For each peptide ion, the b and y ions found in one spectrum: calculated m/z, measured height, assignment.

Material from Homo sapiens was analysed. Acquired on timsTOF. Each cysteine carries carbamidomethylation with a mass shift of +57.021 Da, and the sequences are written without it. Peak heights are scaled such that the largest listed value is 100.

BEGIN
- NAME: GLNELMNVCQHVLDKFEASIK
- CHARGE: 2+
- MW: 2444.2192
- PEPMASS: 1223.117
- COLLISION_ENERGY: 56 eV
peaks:
{418.266, 85} (y4) / {527.282, 28} (b5) / {547.309, 100} (y5) / {694.377, 36} (y6)
{772.366, 71} (b7) / {822.472, 99} (y7) / {871.434, 12} (b8) / {937.499, 65} (y8)
END

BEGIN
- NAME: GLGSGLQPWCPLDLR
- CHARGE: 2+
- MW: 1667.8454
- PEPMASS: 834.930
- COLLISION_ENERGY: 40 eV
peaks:
{288.203, 25} (y2) / {372.188, 64} (b5) / {485.272, 50} (b6) / {516.314, 43} (y4)
{613.330, 100} (b7) / {613.367, 99} (y5) / {710.383, 39} (b8) / {773.397, 20} (y6)
{896.462, 49} (b9) / {959.477, 48} (y7) / {1056.493, 18} (b10) / {1056.530, 99} (y8)
{1184.588, 36} (y9) / {1297.672, 18} (y10) / {1354.694, 17} (y11)
END

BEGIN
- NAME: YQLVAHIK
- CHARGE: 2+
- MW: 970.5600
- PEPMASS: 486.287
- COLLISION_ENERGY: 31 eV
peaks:
{292.129, 43} (b2) / {397.256, 41} (y3) / {468.293, 100} (y4) / {504.282, 24} (b4)
{567.361, 19} (y5) / {575.319, 45} (b5) / {680.445, 29} (y6) / {808.504, 7} (y7)
END

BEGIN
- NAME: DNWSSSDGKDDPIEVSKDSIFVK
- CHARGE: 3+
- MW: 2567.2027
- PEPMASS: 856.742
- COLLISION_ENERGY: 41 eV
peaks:
{197.128, 25} (y3(2+)) / {393.250, 65} (y3) / {416.156, 33} (b3) / {462.263, 19} (y8(2+))
{503.188, 49} (b4) / {590.221, 58} (b5) / {652.755, 60} (b12(2+)) / {677.253, 47} (b6)
{681.387, 71} (y12(2+)) / {708.393, 58} (y6) / {738.901, 100} (y13(2+)) / {836.488, 37} (y7)
{888.973, 62} (y16(2+)) / {923.520, 42} (y8) / {946.486, 7} (y17(2+)) / {988.429, 39} (b18(2+))
{990.002, 48} (y18(2+)) / {1022.588, 92} (y9) / {1031.945, 35} (b19(2+)) / {1033.518, 76} (y19(2+))
{1077.034, 41} (y20(2+)) / {1162.022, 70} (b21(2+)) / {1417.587, 75} (b13)
END